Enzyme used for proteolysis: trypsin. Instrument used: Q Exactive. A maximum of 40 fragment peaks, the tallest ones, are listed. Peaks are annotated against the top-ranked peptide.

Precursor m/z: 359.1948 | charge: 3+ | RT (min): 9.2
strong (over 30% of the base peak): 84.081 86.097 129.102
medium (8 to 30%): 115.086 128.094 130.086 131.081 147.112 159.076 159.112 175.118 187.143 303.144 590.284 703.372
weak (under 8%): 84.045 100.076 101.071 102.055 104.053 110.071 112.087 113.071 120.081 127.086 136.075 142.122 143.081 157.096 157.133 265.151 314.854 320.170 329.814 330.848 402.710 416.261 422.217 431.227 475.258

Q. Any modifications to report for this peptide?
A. No, there is none to report.

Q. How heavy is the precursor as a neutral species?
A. With 1.00728 as the proton mass, (m/z − 1.00728) × 3 = 1074.563 Da.

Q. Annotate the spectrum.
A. 147.11 (y1 +K), 475.26 (y4 +RGD), 590.28 (y5 +D), 703.37 (y6 +I), 402.71 (y7^2+ +T), 431.23 (y8^2+ +G), 129.10 (y1-H2O), 130.09 (y1-NH3), 422.22 (y8-H2O^2+), 187.14 (a2), 131.08 (TG-CO internal), 159.08 (TG internal), 84.08 (Imm-K-NH3), 86.10 (Imm-L/I), 112.09 (Imm-R-NH3)

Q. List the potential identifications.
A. ITGTIDRGDK, probability 0.99

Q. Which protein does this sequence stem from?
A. DNA polymerase III subunit alpha (dnaE, A0A0K2GC83), residues 1046 to 1055.

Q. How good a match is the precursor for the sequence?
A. The m/z calculates to 359.1963, so the error is -4.1 ppm.

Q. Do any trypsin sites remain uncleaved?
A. 1, C-terminal to R7.